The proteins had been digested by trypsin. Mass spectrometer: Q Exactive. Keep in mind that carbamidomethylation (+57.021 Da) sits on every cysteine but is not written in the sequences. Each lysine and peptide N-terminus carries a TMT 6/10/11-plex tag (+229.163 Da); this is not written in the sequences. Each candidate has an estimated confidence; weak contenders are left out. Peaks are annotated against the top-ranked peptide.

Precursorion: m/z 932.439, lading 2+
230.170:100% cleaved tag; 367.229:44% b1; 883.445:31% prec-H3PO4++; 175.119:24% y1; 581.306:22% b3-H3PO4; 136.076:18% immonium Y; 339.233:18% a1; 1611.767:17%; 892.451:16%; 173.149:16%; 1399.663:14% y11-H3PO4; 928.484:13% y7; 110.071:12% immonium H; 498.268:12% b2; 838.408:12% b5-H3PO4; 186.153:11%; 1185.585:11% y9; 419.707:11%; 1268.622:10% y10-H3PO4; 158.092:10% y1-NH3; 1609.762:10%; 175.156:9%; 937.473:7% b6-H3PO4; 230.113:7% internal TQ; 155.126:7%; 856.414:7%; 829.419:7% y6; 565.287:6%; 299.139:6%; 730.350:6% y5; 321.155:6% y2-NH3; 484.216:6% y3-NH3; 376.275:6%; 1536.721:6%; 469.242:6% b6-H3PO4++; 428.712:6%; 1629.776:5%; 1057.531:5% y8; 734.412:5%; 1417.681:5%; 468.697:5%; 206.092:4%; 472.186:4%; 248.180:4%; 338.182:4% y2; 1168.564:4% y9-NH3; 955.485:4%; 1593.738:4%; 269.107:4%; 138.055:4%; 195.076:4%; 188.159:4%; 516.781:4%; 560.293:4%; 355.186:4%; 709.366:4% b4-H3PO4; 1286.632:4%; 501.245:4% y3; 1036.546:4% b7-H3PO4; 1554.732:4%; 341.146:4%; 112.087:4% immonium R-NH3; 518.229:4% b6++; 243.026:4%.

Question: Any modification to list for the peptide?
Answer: Yes, it carries phosphorylation on T3.

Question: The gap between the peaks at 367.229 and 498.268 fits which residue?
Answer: The gap is 131.039, which matches methionine (M), residue mass 131.040.

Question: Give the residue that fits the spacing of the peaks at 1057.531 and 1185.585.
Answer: The two peaks differ by 128.054; this matches glutamine (Q), residue mass 128.059.

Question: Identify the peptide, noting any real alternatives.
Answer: HMT[Phospho]QEVVTQYYR
Match confidence: 99%

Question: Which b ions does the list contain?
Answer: b1, b2 and b6.

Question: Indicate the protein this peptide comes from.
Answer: Serine/threonine-protein kinase NLK (NLK, Q9UBE8), residues 296 to 307.

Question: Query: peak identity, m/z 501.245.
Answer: At m/z 501.245 the ion is y3, which denotes the last 3 residues (YYR), charge 1+.